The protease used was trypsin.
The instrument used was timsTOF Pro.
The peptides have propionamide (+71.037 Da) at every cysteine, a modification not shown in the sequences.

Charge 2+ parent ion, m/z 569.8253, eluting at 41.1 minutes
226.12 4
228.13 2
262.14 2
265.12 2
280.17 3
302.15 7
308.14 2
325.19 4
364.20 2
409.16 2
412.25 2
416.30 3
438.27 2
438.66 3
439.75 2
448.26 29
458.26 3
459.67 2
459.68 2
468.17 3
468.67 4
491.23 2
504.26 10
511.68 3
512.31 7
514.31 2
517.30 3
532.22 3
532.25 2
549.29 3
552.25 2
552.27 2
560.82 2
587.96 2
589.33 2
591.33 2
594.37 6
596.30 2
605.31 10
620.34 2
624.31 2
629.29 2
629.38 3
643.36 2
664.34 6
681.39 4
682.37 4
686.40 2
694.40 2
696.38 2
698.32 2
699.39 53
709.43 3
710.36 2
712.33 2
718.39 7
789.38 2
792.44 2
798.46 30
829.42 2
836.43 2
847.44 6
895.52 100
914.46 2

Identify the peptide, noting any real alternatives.
* DKPVQIRPW | 0.99

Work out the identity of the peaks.
226.12 is b2-H2O, 228.13 is internal VQ, 302.15 is y2, 325.19 is internal PVQ, 439.75 is y7-NH3++, 448.26 is y7++, 458.26 is y3, 512.31 is y8++, 560.82 is parent-H2O++, 594.37 is internal PVQIR, 681.39 is b6, 682.37 is y5-NH3, 699.39 is y5, 798.46 is y6, 895.52 is y7

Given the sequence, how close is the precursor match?
A theoretical m/z of 569.8220 puts the error at +5.8 ppm.

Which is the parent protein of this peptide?
Cytoplasmic polyadenylation element-binding protein 2 (CPEB2, Q7Z5Q1), residues 413 to 421 (not unique: other genes encoding it, 2).

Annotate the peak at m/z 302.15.
You are looking at y2 at m/z 302.15, which corresponds to the last 2 residues (PW), charge 1+.

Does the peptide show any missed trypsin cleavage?
The peptide contains none.